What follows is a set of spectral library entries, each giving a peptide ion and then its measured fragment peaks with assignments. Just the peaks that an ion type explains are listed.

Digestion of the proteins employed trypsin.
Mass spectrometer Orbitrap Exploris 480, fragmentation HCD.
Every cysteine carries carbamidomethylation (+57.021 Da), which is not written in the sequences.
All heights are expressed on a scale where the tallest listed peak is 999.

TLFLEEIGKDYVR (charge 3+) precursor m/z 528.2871
120.080 278 immonium F
136.075 95 immonium Y
175.118 80 y1
187.143 999 a2
215.137 205 b2
233.164 271 int(LF-CO)
243.134 35 int(LE)
259.092 40 int(EE)
261.158 124 int(LF)
372.173 57 int(LEE)
390.200 62 int(FLE)
425.740 49 y7 2+
437.249 82 y3
490.268 65 y8 2+
519.244 50 int(FLEE)
545.778 82 y9-H2O 2+
552.276 67 y4
554.780 160 y9 2+
611.324 200 y10 2+
680.372 63 y5
684.859 331 y11 2+
737.391 310 y6
850.477 130 y7
979.521 92 y8
1108.557 188 y9
Probability correct: 99%

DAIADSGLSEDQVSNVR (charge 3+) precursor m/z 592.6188
159.075 314 a2
173.127 223 int(LS-CO)
175.118 355 y1
187.069 403 b2
201.122 180 int(LS)
217.080 145 int(SE)
244.090 108 int(DQ)
300.153 413 b3
332.106 113 int(SED)
475.257 999 y4
574.329 555 y5
612.263 123 b7-H2O
630.277 129 b7
685.354 150 y6-NH3
702.382 304 y6
817.407 411 y7
822.384 188 y16-NH3 2+
946.459 142 y8
1033.485 488 y9
Probability correct: 99%